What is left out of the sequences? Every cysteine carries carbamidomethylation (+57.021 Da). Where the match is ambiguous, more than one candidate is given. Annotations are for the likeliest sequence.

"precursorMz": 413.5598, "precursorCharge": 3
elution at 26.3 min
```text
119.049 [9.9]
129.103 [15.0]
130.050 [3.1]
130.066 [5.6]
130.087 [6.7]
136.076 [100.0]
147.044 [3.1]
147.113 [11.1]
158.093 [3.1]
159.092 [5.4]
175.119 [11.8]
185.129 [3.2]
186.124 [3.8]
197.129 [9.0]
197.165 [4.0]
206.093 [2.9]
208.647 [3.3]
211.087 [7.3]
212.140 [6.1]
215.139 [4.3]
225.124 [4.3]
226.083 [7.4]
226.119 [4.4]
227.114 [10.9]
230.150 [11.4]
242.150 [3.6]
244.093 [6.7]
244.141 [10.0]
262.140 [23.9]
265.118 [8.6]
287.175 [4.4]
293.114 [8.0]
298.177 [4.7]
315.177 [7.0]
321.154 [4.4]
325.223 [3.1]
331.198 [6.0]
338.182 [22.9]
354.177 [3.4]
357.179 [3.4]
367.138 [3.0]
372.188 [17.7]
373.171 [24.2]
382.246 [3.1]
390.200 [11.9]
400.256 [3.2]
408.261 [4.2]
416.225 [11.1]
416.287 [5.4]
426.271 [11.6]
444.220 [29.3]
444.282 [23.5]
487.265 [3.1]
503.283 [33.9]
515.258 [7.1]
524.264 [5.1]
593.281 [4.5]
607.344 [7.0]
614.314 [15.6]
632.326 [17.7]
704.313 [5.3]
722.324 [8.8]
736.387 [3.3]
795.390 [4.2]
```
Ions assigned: 147.113 y1 +K; 262.140 y2 +D; 390.200 y3 +Q; 503.283 y4 +I; 632.326 y5 +E; 795.390 y6 +Y; 230.150 b2 +KT; 331.198 b3 +T; 444.282 b4 +I; 607.344 b5 +Y; 736.387 b6 +E; 129.103 y1-H2O; 130.087 y1-NH3; 372.188 y3-H2O; 373.171 y3-NH3; 614.314 y5-H2O; 212.140 b2-H2O; 426.271 b4-H2O; 416.287 a4; 197.129 int. TI-H2O; 215.139 int. TI; 242.150 int. IQ; 244.093 int. QD; 265.118 int. YE-CO; 293.114 int. YE; 357.179 int. IQD; 136.076 imm Y
Match: KTTIYEIQDK - almost certain, 99%
Mods: none
Monoisotopic mass: 1237.6554 Da
Intensity explained: 62%
Organism: Homo sapiens
Neutral mass: 1237.658 Da
Order taken from the database: K1-T2

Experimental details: Sample source (organism): Homo sapiens. The protein sample was treated with trypsin for digestion. Fragmentation was done with HCD.